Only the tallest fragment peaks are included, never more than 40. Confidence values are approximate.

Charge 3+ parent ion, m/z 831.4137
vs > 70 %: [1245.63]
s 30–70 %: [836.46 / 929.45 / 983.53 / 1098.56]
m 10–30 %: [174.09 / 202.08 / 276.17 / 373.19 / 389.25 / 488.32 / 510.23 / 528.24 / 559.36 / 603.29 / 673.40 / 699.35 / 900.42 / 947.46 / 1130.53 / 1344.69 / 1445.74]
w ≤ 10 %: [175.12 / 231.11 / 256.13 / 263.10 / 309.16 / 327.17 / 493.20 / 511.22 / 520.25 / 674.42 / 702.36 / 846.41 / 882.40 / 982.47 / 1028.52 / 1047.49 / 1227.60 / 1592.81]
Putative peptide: NSPASAPFQFTVFDFYNAVLTR
ID confidence: confident
Modifications: none | Molecular formula: C117H166N28O33 | Theoretical neutral mass: 2491.2172 Da | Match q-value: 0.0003 | Measured neutral mass: 2491.219 Da | Order not fixed by the main ion series: N1-S2, P3-A6, P7-Q9
Assigned peaks: 175.12 [y1] | 276.17 [y2] | 389.25 [y3] | 488.32 [y4] | 559.36 [y5] | 673.40 [y6] | 836.46 [y7] | 983.53 [y8] | 1098.56 [y9] | 1245.63 [y10] | 1344.69 [y11] | 1445.74 [y12] | 1592.81 [y13] | 202.08 [b2] | 528.24 [b6] | 900.42 [b9] | 1047.49 [b10] | 510.23 [b6-H2O] | 511.22 [b6-NH3] | 882.40 [b9-H2O] | 1130.53 [b11-H2O] | 174.09 [a2] | 256.13 [internal SPA] | 263.10 [internal FD] | 327.17 [internal PASA] | 373.19 [internal PFQ] | 520.25 [internal PFQF]

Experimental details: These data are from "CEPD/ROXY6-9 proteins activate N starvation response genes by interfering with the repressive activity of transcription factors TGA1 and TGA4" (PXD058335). This one is from Arabidopsis thaliana. Roots labeled with 150 µM biotin for 1 h; streptavidin bead enrichment of biotinylated proteins, SDS-PAGE in-gel trypsin digest, C18 StageTip cleanup; nanoLC-MS/MS on Q Exactive HF, DDA top10 HCD. The digestion used trypsin. Instrument for these spectra: Q Exactive HF. Fragment m/z values are singly charged equivalents where a charge could be assigned, and as recorded otherwise.